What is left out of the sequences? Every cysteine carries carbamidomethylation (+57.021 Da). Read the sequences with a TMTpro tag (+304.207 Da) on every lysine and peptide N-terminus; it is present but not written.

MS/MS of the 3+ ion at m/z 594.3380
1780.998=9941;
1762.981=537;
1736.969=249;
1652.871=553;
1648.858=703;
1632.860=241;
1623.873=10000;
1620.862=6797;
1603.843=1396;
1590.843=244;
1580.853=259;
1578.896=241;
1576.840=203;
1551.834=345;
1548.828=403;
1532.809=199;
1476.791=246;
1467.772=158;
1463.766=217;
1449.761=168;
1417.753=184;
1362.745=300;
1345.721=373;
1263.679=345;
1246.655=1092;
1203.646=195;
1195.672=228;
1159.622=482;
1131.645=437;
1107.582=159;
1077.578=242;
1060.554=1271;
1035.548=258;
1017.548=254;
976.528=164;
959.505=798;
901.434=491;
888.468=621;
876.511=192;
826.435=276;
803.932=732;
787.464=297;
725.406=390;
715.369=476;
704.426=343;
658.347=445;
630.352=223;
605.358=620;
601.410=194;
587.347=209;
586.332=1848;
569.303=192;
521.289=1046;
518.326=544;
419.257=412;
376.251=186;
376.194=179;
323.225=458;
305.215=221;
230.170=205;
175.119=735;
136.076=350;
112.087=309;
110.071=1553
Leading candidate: NVSVTAYRPLGGSR (99%)
Mods: only the fixed ones
Chemical formula: C71[13C]7H130N22[15N]2O23
Precursor neutral mass: 1779.992 Da
Annotation:
1781.00,p
586.33,y6
1060.55,y10-NH3
1246.66,y12-NH3
959.51,y9-NH3
175.12,y1
888.47,y8-NH3
605.36,b3
518.33,b2
1159.62,y11-NH3
419.26,b1
725.41,y7-NH3
1345.72,y13-NH3
136.08,Imm-Y
1263.68,y12
704.43,b4
112.09,Imm-R-NH3
1362.75,y13
787.46,b5-H2O
1077.58,y10
1195.67,b8
305.22,whole tag
587.35,b3-H2O
569.30,y6-NH3
876.51,b6
376.19,y4
976.53,y9

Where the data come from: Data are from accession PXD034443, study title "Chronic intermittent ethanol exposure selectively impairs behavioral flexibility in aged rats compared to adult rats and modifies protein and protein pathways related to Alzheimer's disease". Sample species: Rattus norvegicus. Sample details: material: hippocampus; time: aged (70 weeks old at start); tmt mix: ethanol gavage and water gavage rats; fraction: 10. Digestion: trypsin. Spectra from Q Exactive HF.